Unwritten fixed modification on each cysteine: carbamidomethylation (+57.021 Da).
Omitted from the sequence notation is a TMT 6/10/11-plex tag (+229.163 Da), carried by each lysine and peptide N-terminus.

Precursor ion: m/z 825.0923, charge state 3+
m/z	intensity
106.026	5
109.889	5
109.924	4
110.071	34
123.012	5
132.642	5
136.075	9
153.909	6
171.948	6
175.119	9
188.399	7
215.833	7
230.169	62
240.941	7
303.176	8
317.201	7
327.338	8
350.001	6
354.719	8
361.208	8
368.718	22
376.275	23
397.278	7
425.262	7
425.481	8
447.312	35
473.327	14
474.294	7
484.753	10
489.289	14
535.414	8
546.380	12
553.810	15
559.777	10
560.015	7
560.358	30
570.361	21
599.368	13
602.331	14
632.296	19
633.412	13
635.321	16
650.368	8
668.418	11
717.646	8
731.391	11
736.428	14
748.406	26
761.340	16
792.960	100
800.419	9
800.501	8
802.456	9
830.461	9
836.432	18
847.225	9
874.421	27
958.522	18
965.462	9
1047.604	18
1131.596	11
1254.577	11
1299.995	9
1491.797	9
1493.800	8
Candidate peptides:
* LQQHIQELENHLEAEEGAR - very strong, 99%
Modifications: only the fixed ones
Formula: C102[13C]4H170N31[15N]O36
Calculated mass: 2472.2560 Da
Error: -0.4 ppm
Share of listed intensity explained: 30%
Bond coverage: 11 of 18
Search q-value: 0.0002
Measured neutral mass: 2472.255 Da
Residues the ladder does not order: L1-Q3, E9-H11, A14-E16, G17-A18
Assigned peaks:
110.071  immonium H
175.119  y1
230.169  intact tag
303.176  y3
368.718  b4++
425.262  b5++
489.289  b6++
553.810  b7++
599.368  b3
632.296  y6
736.428  b4
761.340  y7
800.419  b11++
874.421  y8
1254.577  y11

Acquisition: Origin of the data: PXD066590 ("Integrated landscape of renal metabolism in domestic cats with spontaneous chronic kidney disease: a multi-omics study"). The sample was taken from Felis catus. The sample: material: kidney cortex. Protein cleavage by trypsin. The experiment used Orbitrap Fusion Lumos as its mass spectrometer.